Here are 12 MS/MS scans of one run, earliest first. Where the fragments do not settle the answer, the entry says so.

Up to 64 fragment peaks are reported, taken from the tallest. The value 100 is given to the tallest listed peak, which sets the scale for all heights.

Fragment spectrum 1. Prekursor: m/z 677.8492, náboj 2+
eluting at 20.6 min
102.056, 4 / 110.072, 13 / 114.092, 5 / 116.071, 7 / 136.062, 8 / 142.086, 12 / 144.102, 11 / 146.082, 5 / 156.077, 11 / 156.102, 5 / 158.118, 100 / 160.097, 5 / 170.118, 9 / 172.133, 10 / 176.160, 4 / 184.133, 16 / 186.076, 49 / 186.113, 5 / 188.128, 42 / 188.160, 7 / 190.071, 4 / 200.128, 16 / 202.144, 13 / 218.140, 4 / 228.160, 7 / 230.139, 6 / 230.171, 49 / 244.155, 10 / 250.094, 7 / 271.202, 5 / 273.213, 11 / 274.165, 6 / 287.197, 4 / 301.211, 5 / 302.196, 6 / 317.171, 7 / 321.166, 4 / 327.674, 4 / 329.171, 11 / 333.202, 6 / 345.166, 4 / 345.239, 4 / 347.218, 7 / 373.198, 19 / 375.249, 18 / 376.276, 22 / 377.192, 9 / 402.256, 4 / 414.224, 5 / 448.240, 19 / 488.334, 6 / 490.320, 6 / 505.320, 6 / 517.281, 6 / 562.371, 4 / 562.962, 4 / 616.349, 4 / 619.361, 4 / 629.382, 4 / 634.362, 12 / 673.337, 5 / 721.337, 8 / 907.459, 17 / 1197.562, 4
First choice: [+229.1629]-W[+31.9898]GTDEEK[+229.1629] [toss-up]
Ion assignments: 376.28 -> y1, 505.32 -> y2, 634.36 -> y3, 907.46 -> y6, 448.24 -> b1, 721.34 -> b4, 616.35 -> y3-H2O, 102.06 -> imm E, 230.17 -> whole tag

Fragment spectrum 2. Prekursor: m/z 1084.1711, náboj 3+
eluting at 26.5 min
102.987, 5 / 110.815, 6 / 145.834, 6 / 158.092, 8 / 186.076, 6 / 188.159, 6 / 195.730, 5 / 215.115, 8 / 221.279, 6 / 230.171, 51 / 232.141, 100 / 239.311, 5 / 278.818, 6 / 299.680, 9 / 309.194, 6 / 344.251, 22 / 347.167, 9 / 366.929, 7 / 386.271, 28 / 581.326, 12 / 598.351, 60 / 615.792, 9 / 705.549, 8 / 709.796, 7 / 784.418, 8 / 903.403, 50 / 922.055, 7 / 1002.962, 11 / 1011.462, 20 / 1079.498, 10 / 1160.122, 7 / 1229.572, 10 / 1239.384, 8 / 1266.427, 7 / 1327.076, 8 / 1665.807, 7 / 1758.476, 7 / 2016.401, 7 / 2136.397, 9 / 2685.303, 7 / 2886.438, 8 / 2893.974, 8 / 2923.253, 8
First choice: [+229.1629]-RPDGEGC[+57.0215]IDENEC[+57.0215]QTK[+229.1629]PGIC[+57.0215]EN[+0.9840]GR [very likely]
Molecular formula: C124[13C]8H214N38[15N]2O49S3
Precursor error: +1.8 ppm
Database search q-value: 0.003
Residues whose order the peaks leave open: P2-D3, G4-E5, G6-D9, E10-K16, P17-E21, G23-R24
Ion assignments: 232.14 -> y2, 347.17 -> y3, 903.40 -> y8, 1011.46 -> y15++, 1327.08 -> y21++, 386.27 -> b1, 598.35 -> b3, 299.68 -> b3++, 784.42 -> b5, 1229.57 -> b9, 158.09 -> y1-NH3, 215.12 -> y2-NH3, 1002.96 -> y15-NH3++, 581.33 -> b3-NH3, 230.17 -> whole tag

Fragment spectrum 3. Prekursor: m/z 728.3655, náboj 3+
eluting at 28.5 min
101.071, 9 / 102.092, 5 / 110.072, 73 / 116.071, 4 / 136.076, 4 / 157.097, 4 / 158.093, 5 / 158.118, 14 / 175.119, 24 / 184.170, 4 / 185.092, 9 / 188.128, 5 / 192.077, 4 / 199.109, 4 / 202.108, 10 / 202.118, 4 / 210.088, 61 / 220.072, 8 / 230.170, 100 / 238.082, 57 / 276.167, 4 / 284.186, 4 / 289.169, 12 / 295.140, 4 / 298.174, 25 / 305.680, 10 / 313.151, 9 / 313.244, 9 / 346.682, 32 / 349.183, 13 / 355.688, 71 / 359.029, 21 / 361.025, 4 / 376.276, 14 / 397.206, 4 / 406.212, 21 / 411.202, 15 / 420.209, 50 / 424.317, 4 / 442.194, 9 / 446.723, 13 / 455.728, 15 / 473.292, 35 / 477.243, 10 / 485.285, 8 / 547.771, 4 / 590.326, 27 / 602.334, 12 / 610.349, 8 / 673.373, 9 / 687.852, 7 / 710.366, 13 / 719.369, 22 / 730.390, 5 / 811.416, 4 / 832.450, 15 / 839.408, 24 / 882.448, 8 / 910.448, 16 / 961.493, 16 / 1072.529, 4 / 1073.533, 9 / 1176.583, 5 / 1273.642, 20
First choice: [+229.1629]-HK[+100.0160]DEAPSQELELQSSR [very likely]
Molecular formula: C88[13C]4H148N25[15N]O35
Precursor error: +1.9 ppm
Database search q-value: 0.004
Residues whose order the peaks leave open: H1-K2
Ion assignments: 175.12 -> y1, 349.18 -> y3, 477.24 -> y4, 590.33 -> y5, 719.37 -> y6, 832.45 -> y7, 961.49 -> y8, 1176.58 -> y10, 1273.64 -> y11, 298.17 -> b2++, 710.37 -> b3, 355.69 -> b3++, 839.41 -> b4, 420.21 -> b4++, 910.45 -> b5, 455.73 -> b5++, 547.77 -> b7++, 158.09 -> y1-NH3, 1072.53 -> y9-NH3, 289.17 -> b2-H2O++, 346.68 -> b3-H2O++, 411.20 -> b4-H2O++, 446.72 -> b5-H2O++, 811.42 -> a4, 882.45 -> a5, 157.10 -> int(PS-CO), 185.09 -> int(PS), 295.14 -> int(PSQ-H2O), 313.15 -> int(PSQ), 442.19 -> int(PSQE), 101.07 -> imm Q, 110.07 -> imm H, 230.17 -> whole tag

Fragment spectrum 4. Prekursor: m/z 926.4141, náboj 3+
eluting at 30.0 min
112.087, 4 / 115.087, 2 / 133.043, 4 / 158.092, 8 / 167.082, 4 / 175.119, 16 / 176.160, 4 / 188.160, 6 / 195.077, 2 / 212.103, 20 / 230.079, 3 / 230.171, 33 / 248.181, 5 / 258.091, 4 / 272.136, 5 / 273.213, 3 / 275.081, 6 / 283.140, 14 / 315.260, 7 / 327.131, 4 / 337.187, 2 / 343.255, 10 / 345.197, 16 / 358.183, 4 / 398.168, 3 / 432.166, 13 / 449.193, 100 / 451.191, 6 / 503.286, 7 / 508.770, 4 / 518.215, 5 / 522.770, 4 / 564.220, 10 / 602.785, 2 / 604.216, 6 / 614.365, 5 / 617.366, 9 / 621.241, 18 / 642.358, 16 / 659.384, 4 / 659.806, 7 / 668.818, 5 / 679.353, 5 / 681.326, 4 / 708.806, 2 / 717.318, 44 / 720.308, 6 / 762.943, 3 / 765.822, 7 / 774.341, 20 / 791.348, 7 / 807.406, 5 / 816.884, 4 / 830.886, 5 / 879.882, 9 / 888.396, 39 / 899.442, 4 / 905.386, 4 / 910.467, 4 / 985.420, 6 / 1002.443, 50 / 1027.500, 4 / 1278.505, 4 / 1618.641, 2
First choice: [+229.1629]-LC[+57.0215]RPC[+57.0215]QC[+57.0215]NDNIDPNAVGN[+0.9840]C[+57.0215]NR [near certain]
Molecular formula: C105[13C]4H178N37[15N]O39S4
Precursor error: +3.7 ppm
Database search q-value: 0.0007
Residues whose order the peaks leave open: P4-Q6, C19-N20
Ion assignments: 175.12 -> y1, 449.19 -> y3, 564.22 -> y4, 621.24 -> y5, 720.31 -> y6, 791.35 -> y7, 905.39 -> y8, 1002.44 -> y9, 343.26 -> b1, 503.29 -> b2, 659.38 -> b3, 522.77 -> b6++, 602.79 -> b7++, 659.81 -> b8++, 717.32 -> b9++, 774.34 -> b10++, 830.89 -> b11++, 888.40 -> b12++, 158.09 -> y1-NH3, 272.14 -> y2-NH3, 432.17 -> y3-NH3, 604.22 -> y5-NH3, 985.42 -> y9-NH3, 642.36 -> b3-NH3, 899.44 -> b5-NH3, 1027.50 -> b6-NH3, 708.81 -> b9-NH3++, 765.82 -> b10-NH3++, 879.88 -> b12-NH3++, 315.26 -> a1, 212.10 -> int(PN), 230.08 -> int(ND), 258.09 -> int(PC[+57.0215]), 275.08 -> int(C[+57.0215]N), 283.14 -> int(PNA), 327.13 -> int(DPN), 398.17 -> int(DPNA), 112.09 -> imm R-NH3, 133.04 -> imm C(cam), 230.17 -> whole tag

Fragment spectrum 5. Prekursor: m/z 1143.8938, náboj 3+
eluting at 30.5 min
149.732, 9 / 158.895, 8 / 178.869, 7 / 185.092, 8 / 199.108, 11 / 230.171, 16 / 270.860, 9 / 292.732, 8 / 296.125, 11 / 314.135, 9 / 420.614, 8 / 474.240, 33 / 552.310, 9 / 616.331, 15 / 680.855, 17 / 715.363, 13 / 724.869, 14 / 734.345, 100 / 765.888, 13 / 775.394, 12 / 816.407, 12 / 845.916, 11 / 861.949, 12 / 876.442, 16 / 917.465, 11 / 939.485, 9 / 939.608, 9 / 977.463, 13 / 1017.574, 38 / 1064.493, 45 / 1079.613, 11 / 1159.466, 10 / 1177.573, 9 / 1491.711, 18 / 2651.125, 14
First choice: [+229.1629]-EDK[+229.1629]SPSEESTTTTSPESISGSVPSSGSSGR with an M+1 precursor [toss-up]
Ion assignments: 734.35 -> y8, 977.46 -> y11, 1064.49 -> y12, 1177.57 -> y13, 474.24 -> b2, 616.33 -> b7++, 680.86 -> b8++, 715.36 -> b9-H2O++, 765.89 -> b10-H2O++, 816.41 -> b11-H2O++, 917.47 -> b13-H2O++, 185.09 -> int(SP), 296.13 -> int(PSE-H2O), 314.14 -> int(PSE), 230.17 -> whole tag

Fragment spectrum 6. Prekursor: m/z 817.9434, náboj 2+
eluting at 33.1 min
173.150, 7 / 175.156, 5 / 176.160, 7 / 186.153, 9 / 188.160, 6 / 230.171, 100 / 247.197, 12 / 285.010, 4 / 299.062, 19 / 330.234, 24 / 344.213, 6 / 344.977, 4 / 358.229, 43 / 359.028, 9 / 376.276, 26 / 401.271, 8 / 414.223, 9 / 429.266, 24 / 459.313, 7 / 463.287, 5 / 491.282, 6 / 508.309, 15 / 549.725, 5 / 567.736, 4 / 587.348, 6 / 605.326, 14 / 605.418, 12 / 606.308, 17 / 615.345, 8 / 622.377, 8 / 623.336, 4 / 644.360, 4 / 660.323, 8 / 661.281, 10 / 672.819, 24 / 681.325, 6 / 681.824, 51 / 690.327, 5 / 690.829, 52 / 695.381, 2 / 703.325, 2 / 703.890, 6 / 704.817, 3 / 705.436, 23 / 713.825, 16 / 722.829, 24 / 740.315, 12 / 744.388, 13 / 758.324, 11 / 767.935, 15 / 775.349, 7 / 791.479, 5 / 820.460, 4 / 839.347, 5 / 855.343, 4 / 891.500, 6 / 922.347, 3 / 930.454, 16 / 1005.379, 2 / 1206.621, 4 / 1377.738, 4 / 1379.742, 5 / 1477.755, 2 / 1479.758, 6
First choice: [+229.1629]-QAWEADK[+100.0160]TK[+229.1629] [very likely]
Molecular formula: C67[13C]8H117N15[15N]2O23
Precursor error: +0.3 ppm
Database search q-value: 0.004
Residues whose order the peaks leave open: K7-T8
Ion assignments: 376.28 -> y1, 705.44 -> y3, 820.46 -> y4, 891.50 -> y5, 1206.62 -> y7, 358.23 -> b1, 429.27 -> b2, 615.35 -> b3, 744.39 -> b4, 930.45 -> b6, 459.31 -> y2-H2O, 330.23 -> a1, 401.27 -> a2, 587.35 -> a3, 230.17 -> whole tag

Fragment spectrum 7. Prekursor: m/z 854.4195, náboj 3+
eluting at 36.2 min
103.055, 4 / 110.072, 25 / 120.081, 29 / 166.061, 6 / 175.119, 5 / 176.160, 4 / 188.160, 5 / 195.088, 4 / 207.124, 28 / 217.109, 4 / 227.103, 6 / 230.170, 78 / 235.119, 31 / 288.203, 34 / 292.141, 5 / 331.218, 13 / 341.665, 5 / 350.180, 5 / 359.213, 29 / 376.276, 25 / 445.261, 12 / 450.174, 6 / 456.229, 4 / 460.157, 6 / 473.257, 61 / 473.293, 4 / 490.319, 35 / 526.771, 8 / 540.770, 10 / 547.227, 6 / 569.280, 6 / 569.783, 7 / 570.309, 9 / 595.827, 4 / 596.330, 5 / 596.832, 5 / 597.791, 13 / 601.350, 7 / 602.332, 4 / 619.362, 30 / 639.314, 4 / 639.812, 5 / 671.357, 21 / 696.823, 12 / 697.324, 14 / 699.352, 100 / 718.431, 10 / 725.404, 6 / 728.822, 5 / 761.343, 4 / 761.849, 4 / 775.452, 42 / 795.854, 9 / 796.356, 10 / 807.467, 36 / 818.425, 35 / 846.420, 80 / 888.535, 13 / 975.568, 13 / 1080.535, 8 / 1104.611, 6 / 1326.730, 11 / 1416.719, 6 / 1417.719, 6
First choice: [+229.1629]-ENPEFPHGGM[+15.9949]DESLGVENK[+229.1629] with an M+1 precursor [near certain]
Molecular formula: C104[13C]8H172N26[15N]2O38S
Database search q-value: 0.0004
Residues whose order the peaks leave open: P6-H7, M10-D11
Ion assignments: 376.28 -> y1, 490.32 -> y2, 619.36 -> y3, 718.43 -> y4, 775.45 -> y5, 888.54 -> y6, 975.57 -> y7, 1104.61 -> y8, 359.21 -> b1, 473.26 -> b2, 570.31 -> b3, 699.35 -> b4, 846.42 -> b5, 1080.54 -> b7, 540.77 -> b7++, 569.28 -> b8++, 597.79 -> b9++, 728.82 -> b11++, 473.29 -> y2-NH3, 601.35 -> y3-H2O, 602.33 -> y3-NH3, 1416.72 -> y12-CH4SO, 456.23 -> b2-NH3, 331.22 -> a1, 445.26 -> a2, 671.36 -> a4, 818.43 -> a5, 195.09 -> int(HG), 207.12 -> int(PH-CO), 227.10 -> int(PE), 235.12 -> int(PH), 292.14 -> int(PHG), 110.07 -> imm H, 120.08 -> imm F, 230.17 -> whole tag, 569.78 -> b8++ iso1, 1417.72 -> y12-CH4SO iso1

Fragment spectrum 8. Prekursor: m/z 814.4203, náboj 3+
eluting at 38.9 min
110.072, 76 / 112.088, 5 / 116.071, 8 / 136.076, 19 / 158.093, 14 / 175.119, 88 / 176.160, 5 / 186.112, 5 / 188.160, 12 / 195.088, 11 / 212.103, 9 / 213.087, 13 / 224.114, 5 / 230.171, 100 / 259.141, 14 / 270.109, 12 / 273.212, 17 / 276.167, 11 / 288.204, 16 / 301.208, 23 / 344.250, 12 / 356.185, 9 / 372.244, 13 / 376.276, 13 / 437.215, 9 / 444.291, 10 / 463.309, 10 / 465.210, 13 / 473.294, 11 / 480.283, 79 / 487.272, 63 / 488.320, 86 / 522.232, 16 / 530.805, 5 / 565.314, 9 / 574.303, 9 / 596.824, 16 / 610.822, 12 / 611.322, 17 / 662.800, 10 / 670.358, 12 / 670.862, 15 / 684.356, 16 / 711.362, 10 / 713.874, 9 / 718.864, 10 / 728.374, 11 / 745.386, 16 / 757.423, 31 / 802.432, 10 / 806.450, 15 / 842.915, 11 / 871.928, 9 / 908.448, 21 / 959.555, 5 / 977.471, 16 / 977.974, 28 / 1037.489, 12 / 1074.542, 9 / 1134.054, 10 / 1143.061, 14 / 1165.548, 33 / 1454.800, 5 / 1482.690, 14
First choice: [+229.1629]-AADK[+229.1629]DTC[+57.0215]FSTEGPN[+0.9840]LVTR [near certain]
Molecular formula: C98[13C]8H171N25[15N]2O36S
Precursor error: +3.3 ppm
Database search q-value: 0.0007
Residues whose order the peaks leave open: K4-D5, S9-E11, G12-N14, L15-V16
Ion assignments: 175.12 -> y1, 276.17 -> y2, 488.32 -> y4, 757.42 -> y7, 1074.54 -> y10, 1482.69 -> y13, 301.21 -> b1, 372.24 -> b2, 487.27 -> b3, 959.56 -> b5, 480.28 -> b5++, 530.81 -> b6++, 610.82 -> b7++, 684.36 -> b8++, 842.92 -> b11++, 977.47 -> b14++, 158.09 -> y1-NH3, 259.14 -> y2-NH3, 718.86 -> b9-H2O++, 273.21 -> a1, 344.25 -> a2, 213.09 -> int(PN[+0.9840]), 270.11 -> int(GPN[+0.9840]), 473.29 -> int(DK[+229.1629]), 112.09 -> imm R-NH3, 230.17 -> whole tag, 611.32 -> b7++ iso1, 977.97 -> b14++ iso1

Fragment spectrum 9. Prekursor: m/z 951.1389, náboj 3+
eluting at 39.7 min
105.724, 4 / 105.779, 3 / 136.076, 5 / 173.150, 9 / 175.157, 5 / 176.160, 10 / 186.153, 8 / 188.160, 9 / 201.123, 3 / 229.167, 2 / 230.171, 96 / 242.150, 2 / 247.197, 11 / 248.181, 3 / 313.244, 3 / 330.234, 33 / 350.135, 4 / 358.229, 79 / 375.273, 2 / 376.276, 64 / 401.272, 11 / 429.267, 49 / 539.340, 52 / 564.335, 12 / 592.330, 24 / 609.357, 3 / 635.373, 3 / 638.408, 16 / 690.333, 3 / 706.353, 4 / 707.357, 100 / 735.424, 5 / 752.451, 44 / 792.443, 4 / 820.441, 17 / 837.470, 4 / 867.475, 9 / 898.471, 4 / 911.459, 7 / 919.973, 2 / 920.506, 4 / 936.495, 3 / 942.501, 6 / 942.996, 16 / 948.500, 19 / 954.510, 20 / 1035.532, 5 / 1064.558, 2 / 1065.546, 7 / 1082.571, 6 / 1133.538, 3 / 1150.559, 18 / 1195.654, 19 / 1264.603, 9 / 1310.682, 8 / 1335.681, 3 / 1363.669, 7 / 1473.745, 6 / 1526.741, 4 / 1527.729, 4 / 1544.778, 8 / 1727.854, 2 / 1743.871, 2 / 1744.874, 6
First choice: [+229.1629]-QAYDLQSDNMYK[+229.1629]SDLQWMR with an M+1 precursor [near certain]
Molecular formula: C119[13C]8H194N30[15N]2O38S2
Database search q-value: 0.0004
Residues whose order the peaks leave open: M10-R19
Ion assignments: 358.23 -> b1, 429.27 -> b2, 592.33 -> b3, 707.36 -> b4, 820.44 -> b5, 948.50 -> b6, 1035.53 -> b7, 1150.56 -> b8, 1264.60 -> b9, 690.33 -> b4-NH3, 1133.54 -> b8-NH3, 330.23 -> a1, 401.27 -> a2, 564.34 -> a3, 792.44 -> a5, 920.51 -> a6, 242.15 -> int(LQ), 350.14 -> int(AYD), 136.08 -> imm Y, 230.17 -> whole tag

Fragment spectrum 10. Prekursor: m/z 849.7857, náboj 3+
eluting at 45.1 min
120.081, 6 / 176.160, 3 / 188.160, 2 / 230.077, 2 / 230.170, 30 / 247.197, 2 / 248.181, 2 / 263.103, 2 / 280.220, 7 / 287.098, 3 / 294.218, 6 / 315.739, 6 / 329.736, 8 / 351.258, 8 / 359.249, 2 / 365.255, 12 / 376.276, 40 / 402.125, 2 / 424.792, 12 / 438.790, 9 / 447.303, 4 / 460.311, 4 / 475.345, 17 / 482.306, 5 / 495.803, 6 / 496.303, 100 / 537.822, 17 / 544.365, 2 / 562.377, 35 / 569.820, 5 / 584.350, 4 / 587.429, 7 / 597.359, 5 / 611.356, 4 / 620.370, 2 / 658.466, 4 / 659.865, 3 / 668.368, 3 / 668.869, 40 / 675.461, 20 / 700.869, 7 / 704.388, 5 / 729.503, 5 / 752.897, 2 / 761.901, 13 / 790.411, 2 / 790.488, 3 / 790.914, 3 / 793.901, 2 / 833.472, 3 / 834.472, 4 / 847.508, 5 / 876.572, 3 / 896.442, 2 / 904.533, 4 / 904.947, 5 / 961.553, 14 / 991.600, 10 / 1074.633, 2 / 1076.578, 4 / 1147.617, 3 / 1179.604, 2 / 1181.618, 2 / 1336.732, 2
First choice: [+229.1629]-K[+229.1629]AAFDM[+15.9949]FDADGGGDISVK[+229.1629] [near certain]
Molecular formula: C104[13C]12H182N23[15N]3O35S
Precursor error: +2.3 ppm
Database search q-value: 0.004
Residues whose order the peaks leave open: F7-D8
Ion assignments: 376.28 -> y1, 475.35 -> y2, 562.38 -> y3, 675.46 -> y4, 790.49 -> y5, 847.51 -> y6, 904.53 -> y7, 961.55 -> y8, 1076.58 -> y9, 1147.62 -> y10, 587.43 -> b1, 294.22 -> b1++, 658.47 -> b2, 329.74 -> b2++, 729.50 -> b3, 365.26 -> b3++, 876.57 -> b4, 438.79 -> b4++, 991.60 -> b5, 496.30 -> b5++, 569.82 -> b6++, 700.87 -> b8++, 793.90 -> b10++, 359.25 -> y1-NH3, 544.37 -> y3-H2O, 1074.63 -> b6-CH4SO, 1336.73 -> b8-CH4SO, 230.08 -> int(DGG), 263.10 -> int(FD), 287.10 -> int(DGGG), 120.08 -> imm F, 230.17 -> whole tag

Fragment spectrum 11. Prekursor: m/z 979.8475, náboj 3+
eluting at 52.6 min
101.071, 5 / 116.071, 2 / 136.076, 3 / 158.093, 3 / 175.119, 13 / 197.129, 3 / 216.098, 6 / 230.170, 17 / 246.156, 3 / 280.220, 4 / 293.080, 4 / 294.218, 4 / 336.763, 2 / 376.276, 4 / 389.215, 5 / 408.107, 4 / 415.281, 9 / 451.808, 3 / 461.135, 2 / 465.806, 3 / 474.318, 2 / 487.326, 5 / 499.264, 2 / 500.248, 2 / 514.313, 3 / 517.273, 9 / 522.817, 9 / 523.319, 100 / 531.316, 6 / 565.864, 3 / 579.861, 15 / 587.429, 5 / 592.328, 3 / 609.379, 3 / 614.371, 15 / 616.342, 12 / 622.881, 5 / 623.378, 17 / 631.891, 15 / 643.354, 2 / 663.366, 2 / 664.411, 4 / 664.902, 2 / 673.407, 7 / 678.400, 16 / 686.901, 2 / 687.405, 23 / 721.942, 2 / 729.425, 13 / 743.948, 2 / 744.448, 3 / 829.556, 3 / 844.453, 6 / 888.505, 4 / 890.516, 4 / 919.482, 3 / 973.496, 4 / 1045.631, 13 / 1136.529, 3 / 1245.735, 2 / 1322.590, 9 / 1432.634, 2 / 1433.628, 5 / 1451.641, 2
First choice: [+229.1629]-K[+229.1629]LETDLTQLQSEVEDAC[+57.0215]RDAR with an M+2 precursor [very likely]
Molecular formula: C116[13C]8H209N33[15N]2O44S
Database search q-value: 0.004
Residues whose order the peaks leave open: L2-E3, T7-D19
Ion assignments: 175.12 -> y1, 246.16 -> y2, 587.43 -> b1, 294.22 -> b1++, 829.56 -> b3, 415.28 -> b3++, 465.81 -> b4++, 1045.63 -> b5, 523.32 -> b5++, 579.86 -> b6++, 158.09 -> y1-NH3, 514.31 -> b5-H2O++, 973.50 -> precursor-NH3+++, 101.07 -> imm Q, 230.17 -> whole tag

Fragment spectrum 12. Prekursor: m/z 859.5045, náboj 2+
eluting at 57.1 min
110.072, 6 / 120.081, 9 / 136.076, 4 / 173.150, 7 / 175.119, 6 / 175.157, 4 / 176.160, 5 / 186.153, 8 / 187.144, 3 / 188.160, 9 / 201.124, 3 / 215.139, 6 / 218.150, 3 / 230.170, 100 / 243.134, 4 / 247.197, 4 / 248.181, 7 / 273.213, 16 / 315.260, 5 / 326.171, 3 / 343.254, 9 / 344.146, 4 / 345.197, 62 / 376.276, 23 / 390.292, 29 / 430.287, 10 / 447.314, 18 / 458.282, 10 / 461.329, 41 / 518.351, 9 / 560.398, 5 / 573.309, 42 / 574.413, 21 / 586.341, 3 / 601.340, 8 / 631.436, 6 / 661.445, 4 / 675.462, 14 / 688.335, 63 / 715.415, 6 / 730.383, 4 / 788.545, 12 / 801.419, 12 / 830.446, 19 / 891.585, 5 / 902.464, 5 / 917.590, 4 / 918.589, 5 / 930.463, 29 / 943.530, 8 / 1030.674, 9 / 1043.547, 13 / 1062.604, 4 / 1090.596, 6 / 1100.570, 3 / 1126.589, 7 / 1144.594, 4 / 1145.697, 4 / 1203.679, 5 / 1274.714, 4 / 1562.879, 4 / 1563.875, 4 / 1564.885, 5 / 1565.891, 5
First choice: no reliable match

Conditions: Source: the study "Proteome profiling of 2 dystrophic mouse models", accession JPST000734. Taxonomy: Mus musculus. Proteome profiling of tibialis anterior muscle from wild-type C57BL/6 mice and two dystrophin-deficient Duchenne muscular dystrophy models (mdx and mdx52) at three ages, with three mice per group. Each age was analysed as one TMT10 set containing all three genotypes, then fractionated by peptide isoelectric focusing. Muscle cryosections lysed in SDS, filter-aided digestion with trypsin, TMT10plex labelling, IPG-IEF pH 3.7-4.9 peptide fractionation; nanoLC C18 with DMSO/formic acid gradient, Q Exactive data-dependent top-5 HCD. Digestion of the proteins employed trypsin. Instrument used: Q Exactive. Fragmentation used: HCD.